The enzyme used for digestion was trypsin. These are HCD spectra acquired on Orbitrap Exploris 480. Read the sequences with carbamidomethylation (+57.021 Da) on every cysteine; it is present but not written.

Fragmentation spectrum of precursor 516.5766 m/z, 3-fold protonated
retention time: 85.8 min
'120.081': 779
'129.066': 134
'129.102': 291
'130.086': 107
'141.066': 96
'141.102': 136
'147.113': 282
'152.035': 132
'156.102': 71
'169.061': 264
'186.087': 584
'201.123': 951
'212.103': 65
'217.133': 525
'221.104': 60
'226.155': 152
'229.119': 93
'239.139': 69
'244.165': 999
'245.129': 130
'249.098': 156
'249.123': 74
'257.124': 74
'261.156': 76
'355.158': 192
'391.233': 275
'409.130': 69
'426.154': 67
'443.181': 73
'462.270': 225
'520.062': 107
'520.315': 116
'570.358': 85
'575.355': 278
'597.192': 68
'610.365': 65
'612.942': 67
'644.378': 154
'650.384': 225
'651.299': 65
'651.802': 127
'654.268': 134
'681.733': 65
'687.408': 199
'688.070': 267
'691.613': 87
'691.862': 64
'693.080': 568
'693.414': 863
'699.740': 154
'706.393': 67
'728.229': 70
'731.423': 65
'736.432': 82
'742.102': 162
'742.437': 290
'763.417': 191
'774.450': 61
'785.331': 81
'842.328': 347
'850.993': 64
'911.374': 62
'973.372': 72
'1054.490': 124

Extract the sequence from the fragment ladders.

The precursor's neutral mass is 1546.708 Da, given m/z 516.5766 and charge 3+.

The y ions, taken from the C-terminus, build up from water plus a proton (19.018):
y1 147.113: +128.095 = K
y2 244.165: +97.052 = P
y3 391.233: +147.068 = F
y4 462.270: +71.037 = A
y5 575.355: +113.085 = L/I
y6 706.393: +131.038 = M
y7 763.417: +57.024 = G
y9 1054.490: +291.073 = a gap that fits C(+57.02) + M (order open)
MH+ - last y ion: 493.23 = a gap, left open

b ions, from the N-terminus, starting at a proton (1.007):
b2 229.119: +228.112 = a gap that fits D + L/I, or E + V, or M + P (order open)
b? 654.268: +425.149 = a gap, left open
b? 842.328: +188.060 = a gap that fits G + M, or S + T (order open)
b? 973.372: +131.044 = M

From b 229.119, y 1054.490 and the neutral mass: 265.11 = a gap that fits H + Q (order open)
From b 654.268, y 1054.490 and the neutral mass: 160.04 = C(+57.02)
From b 654.268, y 763.417 and the neutral mass: 131.04 = M

Result: {228.112}{265.11}CMGMLAFPK, incomplete where a mass is shown. L is written for L/I.

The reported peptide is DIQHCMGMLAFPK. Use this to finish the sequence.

- DI: calculated 228.111, observed 228.112
- QH: calculated 265.117, observed 265.11
Its calculated mass is 1546.709 Da, and the precursor gives 1546.708.

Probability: 99%
Fragment assignments: 147.113 y1 | 244.165 y2 | 391.233 y3 | 462.270 y4 | 575.355 y5 | 706.393 y6 | 763.417 y7 | 1054.490 y9 | 229.119 b2 | 654.268 b5 | 842.328 b7 | 973.372 b8 | 129.102 y1-H2O | 130.086 y1-NH3 | 226.155 y2-H2O | 201.123 a2 | 426.154 internal QHC | 120.081 immonium F